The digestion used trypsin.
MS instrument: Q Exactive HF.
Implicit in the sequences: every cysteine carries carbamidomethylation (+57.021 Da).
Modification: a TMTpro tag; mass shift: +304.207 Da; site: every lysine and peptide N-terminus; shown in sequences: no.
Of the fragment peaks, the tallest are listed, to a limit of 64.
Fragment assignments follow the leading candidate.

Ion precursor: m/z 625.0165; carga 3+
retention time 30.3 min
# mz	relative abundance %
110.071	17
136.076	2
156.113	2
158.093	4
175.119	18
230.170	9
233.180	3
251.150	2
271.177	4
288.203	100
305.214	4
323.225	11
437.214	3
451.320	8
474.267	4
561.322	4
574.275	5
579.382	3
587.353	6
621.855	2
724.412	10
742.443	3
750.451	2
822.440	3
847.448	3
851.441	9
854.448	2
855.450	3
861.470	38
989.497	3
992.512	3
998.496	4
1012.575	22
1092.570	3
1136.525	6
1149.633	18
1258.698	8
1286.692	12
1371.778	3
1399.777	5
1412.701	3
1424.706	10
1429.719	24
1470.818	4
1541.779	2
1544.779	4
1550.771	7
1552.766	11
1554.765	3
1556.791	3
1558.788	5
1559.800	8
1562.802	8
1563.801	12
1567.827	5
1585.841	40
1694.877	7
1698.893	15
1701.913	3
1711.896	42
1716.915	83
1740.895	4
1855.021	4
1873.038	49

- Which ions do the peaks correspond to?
  175.119  y1 +R
288.203  y2 +L
474.267  y4 +AD
587.353  y5 +I
724.412  y6 +H
861.470  y7 +H
1136.525  y9 +CD
1012.575  b3 +KCD
1149.633  b4 +H
1286.692  b5 +H
1399.777  b6 +I
1470.818  b7 +A
1585.841  b8 +D
158.093  y1-NH3
271.177  y2-NH3
1567.827  b8-H2O
1258.698  a5
1371.778  a6
1873.038  prec
251.150  internal HI
437.214  internal HIAD
110.071  imm(H)
305.214  intact tag

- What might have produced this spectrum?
    KCDHHIADLR (0.99)

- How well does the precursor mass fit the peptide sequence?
  Theoretical m/z = 625.0168, thus error = -0.5 ppm.

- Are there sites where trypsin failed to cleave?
  Cleavage was missed after K1, for a total of 1.

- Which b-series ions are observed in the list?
  b3, b4, b5, b6, b7 and b8.